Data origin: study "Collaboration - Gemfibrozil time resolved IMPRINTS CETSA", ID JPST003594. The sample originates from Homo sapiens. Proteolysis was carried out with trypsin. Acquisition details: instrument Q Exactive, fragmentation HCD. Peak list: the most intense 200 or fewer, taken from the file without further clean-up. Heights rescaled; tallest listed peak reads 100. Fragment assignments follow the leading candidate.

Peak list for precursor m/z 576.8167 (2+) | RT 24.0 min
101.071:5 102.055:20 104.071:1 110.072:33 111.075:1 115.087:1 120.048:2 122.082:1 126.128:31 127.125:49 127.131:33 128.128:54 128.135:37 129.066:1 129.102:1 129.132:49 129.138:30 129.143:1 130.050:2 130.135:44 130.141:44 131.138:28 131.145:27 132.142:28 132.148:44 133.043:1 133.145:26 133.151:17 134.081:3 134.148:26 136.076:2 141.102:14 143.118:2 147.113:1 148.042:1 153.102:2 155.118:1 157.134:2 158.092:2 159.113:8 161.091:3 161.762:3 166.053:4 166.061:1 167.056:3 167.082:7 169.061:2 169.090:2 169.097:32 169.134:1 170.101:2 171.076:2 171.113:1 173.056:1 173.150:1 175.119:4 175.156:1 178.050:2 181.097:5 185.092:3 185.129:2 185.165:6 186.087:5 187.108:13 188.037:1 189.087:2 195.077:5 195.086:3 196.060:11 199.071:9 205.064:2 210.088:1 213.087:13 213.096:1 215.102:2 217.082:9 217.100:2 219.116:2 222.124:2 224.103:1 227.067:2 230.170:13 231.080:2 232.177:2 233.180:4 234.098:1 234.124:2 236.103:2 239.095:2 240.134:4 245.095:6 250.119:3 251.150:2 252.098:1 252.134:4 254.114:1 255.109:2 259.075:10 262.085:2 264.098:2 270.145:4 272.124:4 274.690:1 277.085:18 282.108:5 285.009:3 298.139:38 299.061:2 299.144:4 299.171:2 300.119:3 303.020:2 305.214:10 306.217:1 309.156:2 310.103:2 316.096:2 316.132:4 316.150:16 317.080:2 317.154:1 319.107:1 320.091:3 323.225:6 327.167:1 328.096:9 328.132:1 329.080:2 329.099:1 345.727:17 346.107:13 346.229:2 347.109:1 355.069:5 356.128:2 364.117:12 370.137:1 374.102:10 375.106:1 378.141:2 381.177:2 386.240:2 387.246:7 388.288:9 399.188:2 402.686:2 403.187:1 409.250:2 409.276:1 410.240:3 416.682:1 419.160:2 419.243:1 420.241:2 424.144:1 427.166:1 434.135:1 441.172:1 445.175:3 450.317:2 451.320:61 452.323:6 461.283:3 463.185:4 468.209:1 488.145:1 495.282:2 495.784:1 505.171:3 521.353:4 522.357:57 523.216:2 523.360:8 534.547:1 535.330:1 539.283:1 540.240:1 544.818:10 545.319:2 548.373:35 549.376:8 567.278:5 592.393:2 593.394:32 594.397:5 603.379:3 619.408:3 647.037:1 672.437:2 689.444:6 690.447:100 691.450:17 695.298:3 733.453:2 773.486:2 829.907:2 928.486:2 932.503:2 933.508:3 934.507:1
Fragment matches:
102.055,imm(E)
126.128,reporter ion
127.125,reporter ion
127.131,reporter ion
128.128,reporter ion
128.135,reporter ion
129.132,reporter ion
129.138,reporter ion
129.143,reporter ion
130.135,reporter ion
130.141,reporter ion
131.138,reporter ion
131.145,reporter ion
132.142,reporter ion
132.148,reporter ion
133.145,reporter ion
133.151,reporter ion
134.148,reporter ion
159.113,a2
169.097,b2-H2O
170.101,b2-H2O isotope
187.108,b2
189.087,int(SE-CO)
199.071,int(SE-H2O)
217.082,int(SE)
217.100,int(M(ox)P-CO)
240.134,int(PAA)
245.095,int(M(ox)P)
259.075,int(EM(ox)-H2O)
277.085,int(EM(ox))
298.139,b3-H2O
299.144,b3-H2O isotope
305.214,intact tag
306.217,intact tag isotope
316.132,int(M(ox)PA)
316.150,b3
317.154,b3 isotope
345.727,y4++
346.107,int(SEM(ox)-H2O)
346.229,y4++ isotope
347.109,int(SEM(ox)-H2O) isotope
364.117,int(SEM(ox))
387.246,y5-CH4SO++
399.188,b4-CH4SO
419.243,y5++
445.175,b4-H2O
451.320,y1
452.323,y1 isotope
463.185,b4
522.357,y2
523.360,y2 isotope
544.818,prec-CH4SO++
545.319,prec-CH4SO++ isotope
567.278,b6-CH4SO
593.394,y3
594.397,y3 isotope
672.437,y4-H2O
690.447,y4
691.450,y4 isotope
773.486,y5-CH4SO
Candidate: VSEM(ox)PAAK(tmtpro) (almost certain, 99%)
Calculated mass: 1151.6181 Da | Mass error: +0.6 ppm | Cleavages seen: 6 of 7 | Protein: General transcription factor IIF subunit 1 (GTF2F1, P35269) | Residues: 414-421 | Residues whose order the peaks leave open: V1-S2